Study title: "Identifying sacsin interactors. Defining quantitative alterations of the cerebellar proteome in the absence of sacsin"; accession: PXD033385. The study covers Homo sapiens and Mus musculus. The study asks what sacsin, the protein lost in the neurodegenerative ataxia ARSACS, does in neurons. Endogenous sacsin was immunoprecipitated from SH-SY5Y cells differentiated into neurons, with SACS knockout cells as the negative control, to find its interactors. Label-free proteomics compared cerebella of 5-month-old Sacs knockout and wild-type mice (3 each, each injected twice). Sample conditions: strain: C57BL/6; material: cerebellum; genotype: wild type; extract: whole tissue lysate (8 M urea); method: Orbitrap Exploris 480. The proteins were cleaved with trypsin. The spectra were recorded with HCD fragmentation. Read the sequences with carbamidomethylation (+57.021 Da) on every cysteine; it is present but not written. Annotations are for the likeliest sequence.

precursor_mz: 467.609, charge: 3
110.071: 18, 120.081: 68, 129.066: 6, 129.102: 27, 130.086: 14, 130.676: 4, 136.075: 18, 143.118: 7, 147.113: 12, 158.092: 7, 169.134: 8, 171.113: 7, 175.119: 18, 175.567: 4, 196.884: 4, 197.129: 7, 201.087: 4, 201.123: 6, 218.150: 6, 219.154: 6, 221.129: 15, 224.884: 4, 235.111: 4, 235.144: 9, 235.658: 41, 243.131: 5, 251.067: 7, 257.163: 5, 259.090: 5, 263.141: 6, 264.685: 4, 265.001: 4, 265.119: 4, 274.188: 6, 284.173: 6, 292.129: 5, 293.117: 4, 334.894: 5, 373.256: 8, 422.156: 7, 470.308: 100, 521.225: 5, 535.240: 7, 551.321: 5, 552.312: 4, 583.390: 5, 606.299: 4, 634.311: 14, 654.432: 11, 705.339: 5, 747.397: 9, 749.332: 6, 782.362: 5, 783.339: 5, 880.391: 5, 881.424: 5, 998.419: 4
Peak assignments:
m/z 136.075: Imm-Y
m/z 158.092: y1-17
m/z 169.134: int(PV-28)
m/z 175.119: y1
m/z 197.129: int(PV)
m/z 235.144: a2
m/z 235.658: y4^2
m/z 257.163: y2-17
m/z 259.090: int(EE)
m/z 263.141: b2
m/z 274.188: y2
m/z 373.256: y3
m/z 422.156: int(YEE)
m/z 470.308: y4
m/z 521.225: b4
m/z 535.240: int(YEEL)
m/z 583.390: y5
m/z 634.311: b5
m/z 654.432: y6
m/z 747.397: b6
Candidate: VYEELLAIPVVR - confident, 99%
Chemical formula: C66H109N15O18; Calculated monoisotopic mass: 1399.8075 Da; Species: Mus musculus; Neutral mass: 1399.805 Da; Residues whose order the peaks leave open: V1-Y2